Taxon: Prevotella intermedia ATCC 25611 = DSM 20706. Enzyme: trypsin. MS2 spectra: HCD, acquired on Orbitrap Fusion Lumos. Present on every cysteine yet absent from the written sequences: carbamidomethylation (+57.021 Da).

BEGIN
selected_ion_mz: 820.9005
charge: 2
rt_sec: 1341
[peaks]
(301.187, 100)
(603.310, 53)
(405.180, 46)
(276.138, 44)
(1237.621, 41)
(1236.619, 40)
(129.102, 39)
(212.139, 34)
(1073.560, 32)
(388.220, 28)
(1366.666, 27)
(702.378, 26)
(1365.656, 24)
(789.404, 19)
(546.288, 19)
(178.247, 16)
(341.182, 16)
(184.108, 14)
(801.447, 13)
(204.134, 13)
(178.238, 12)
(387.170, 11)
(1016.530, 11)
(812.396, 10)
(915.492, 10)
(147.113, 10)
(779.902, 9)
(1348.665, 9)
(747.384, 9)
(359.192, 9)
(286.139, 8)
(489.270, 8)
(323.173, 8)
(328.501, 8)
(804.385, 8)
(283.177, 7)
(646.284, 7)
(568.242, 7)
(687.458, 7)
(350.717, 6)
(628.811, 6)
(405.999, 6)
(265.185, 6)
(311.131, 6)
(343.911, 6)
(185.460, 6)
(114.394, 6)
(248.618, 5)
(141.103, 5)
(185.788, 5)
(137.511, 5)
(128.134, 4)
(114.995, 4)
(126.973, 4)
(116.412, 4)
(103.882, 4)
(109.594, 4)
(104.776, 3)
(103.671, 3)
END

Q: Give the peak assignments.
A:
129.102 → y1-H2O
147.113 → y1
204.134 → y2
212.139 → b2-CH4SO
276.138 → b2
283.177 → y3-H2O
286.139 → int TSP
301.187 → y3
341.182 → b3-CH4SO
387.170 → b3-H2O
388.220 → y4
405.180 → b3
489.270 → y5
546.288 → y6
568.242 → b4
603.310 → y7
702.378 → y8
747.384 → y15++
801.447 → y9
915.492 → y10
1016.530 → y11
1073.560 → y12
1236.619 → y13
1237.621 → y13 M+1
1365.656 → y14
1366.666 → y14 M+1

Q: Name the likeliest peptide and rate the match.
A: {"M[+15.9949]KEYGTNVVGGTSPGK": "near certain"}

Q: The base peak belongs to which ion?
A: The peak at m/z 301.187 is y3: the last 3 residues (PGK), charge 1+.

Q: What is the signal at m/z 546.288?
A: The signal at m/z 546.288 is annotated y6: the last 6 residues (GTSPGK), charge 1+.

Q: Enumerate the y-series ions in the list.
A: y1, y2, y3, y4, y5, y6, y7, y8, y9, y10, y11, y12, y13, y14 and y15.